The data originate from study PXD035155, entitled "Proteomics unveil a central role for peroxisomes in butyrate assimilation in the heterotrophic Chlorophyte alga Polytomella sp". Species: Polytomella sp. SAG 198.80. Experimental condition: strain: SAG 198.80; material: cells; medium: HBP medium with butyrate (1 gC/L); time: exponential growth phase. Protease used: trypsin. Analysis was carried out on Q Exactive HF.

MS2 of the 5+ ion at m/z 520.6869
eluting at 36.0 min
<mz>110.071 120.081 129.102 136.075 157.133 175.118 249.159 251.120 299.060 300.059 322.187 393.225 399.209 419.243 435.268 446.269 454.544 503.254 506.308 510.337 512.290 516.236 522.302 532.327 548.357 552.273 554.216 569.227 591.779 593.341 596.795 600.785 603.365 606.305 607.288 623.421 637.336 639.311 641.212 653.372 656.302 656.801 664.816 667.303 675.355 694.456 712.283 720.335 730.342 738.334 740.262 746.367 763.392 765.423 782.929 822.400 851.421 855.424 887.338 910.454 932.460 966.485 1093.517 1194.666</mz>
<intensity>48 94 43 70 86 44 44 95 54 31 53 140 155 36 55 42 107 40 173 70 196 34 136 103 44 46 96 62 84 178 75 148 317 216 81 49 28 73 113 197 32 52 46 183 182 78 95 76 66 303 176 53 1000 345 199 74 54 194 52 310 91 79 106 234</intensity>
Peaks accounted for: 510.34 is y4+, 623.42 is y5+ +L, 694.46 is y6+ +A, 1194.67 is y10+, 782.93 is y14++, 738.33 is b7+, 851.42 is b8+ +I, 129.10 is y1-H2O+, 653.37 is y11-NH3++, 157.13 is a2+, 110.07 is H immonium
Top candidate: ALAETHDIALGNAKEEELALHLIK
Estimated probability: 90%
Other possibilities: none in contention
Modified residues: none | Molecular formula: C115H191N31O37 | Precursor error: -1.4 ppm | Bond coverage: 7 of 23 | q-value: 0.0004 | Source protein: arginine--tRNA ligase (PPAR00522_LOCUS6574, A0A6U0UU46) | Location: 497-520 | Residues the ladder does not order: A1-D7, A9-L10, G11-K14, E15-L18, H21-K24